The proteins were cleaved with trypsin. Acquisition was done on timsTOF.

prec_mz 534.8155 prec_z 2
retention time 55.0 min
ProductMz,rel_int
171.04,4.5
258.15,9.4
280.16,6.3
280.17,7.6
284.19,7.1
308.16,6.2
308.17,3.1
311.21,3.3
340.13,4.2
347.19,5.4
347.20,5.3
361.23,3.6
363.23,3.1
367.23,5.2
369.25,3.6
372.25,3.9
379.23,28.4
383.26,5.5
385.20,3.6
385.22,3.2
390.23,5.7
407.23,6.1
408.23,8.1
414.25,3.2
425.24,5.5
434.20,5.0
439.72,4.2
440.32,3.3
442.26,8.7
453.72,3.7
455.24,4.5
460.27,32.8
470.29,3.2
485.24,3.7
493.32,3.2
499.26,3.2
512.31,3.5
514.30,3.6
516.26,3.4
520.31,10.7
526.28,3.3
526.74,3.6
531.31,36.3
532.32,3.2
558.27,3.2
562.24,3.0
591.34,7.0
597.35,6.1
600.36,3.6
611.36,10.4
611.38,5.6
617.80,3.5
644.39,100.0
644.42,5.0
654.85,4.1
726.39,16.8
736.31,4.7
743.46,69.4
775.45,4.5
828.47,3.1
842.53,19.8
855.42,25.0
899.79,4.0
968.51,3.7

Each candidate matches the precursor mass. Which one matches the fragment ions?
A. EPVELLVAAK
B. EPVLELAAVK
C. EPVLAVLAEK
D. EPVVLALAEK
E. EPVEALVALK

Option: D; peptide: EPVVLALAEK. b and y ions matched in the spectrum: 3 for A, 3 for B, 6 for C, 8 for D and 3 for E.

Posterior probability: 99%
Peaks accounted for:
y3: 347.20
y4: 460.27
y5: 531.31
y6: 644.39
y7: 743.46
y8: 842.53
y9++: 470.29
b4: 425.24
y2-H2O: 258.15
y4-H2O: 442.26
y7-H2O++: 363.23
b3-H2O: 308.16
b4-H2O: 407.23
b5-H2O: 520.31
b6-H2O: 591.34
int VLA: 284.19
int LALA: 369.25
int ALAE: 385.20